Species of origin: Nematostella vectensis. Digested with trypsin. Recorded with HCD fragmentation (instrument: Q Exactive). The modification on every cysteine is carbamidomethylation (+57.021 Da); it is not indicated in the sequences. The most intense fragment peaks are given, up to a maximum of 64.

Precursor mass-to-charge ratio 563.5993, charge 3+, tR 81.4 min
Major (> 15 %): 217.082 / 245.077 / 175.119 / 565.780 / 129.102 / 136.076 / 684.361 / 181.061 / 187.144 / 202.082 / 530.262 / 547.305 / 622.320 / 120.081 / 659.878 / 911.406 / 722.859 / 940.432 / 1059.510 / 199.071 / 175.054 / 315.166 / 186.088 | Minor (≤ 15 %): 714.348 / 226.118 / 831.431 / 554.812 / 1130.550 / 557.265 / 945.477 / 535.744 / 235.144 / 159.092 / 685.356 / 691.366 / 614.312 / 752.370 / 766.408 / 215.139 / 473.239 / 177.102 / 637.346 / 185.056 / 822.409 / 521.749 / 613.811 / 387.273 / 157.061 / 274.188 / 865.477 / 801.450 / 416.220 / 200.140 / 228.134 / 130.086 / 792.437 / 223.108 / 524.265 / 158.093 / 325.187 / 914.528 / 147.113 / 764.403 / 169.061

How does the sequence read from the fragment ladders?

The precursor appears at m/z 563.5993 with charge 3+; its neutral mass is 1687.776 Da.

y ions read from the C-terminal end; the starting point is water plus a proton (19.018):
y1 175.119: +156.101 = R
y2 274.188: +99.069 = V
y3 387.273: +113.085 = L/I
y4 547.305: +160.032 = C(+57.02)
y5 684.361: +137.056 = H
y6 831.431: +147.070 = F
y7 945.477: +114.046 = N
y8 1059.510: +114.033 = N
y9 1130.550: +71.040 = A
Remaining mass between the last y ion and MH+: 558.23 = an unassigned stretch

That gives [gap 558.23]ANNFHCLVR; these steps do not settle the rest. L = Leu or Ile.

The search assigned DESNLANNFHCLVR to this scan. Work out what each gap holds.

DESNL weighs 558.229, for the gap of 558.23.
Peptide mass: 1687.774 Da (calculated).

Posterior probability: 99%
Assigned peaks: {"y1": 175.119, "y2": 274.188, "y3": 387.273, "y4": 547.305, "y5": 684.361, "y6": 831.431, "y6(2+)": 416.220, "y7": 945.477, "y7(2+)": 473.239, "y8": 1059.510, "y8(2+)": 530.262, "y9": 1130.550, "y9(2+)": 565.780, "y10(2+)": 622.320, "y12(2+)": 722.859, "b2": 245.077, "y1-NH3": 158.093, "y8-NH3(2+)": 521.749, "y9-NH3(2+)": 557.265, "y10-NH3(2+)": 613.811, "y12-NH3(2+)": 714.348, "a2": 217.082, "AN internal": 186.088, "NL-CO internal": 200.140, "SN internal": 202.082, "NL internal": 228.134, "SNL internal": 315.166, "imm(F)": 120.081, "y10-NH3(2+) M+1": 614.312}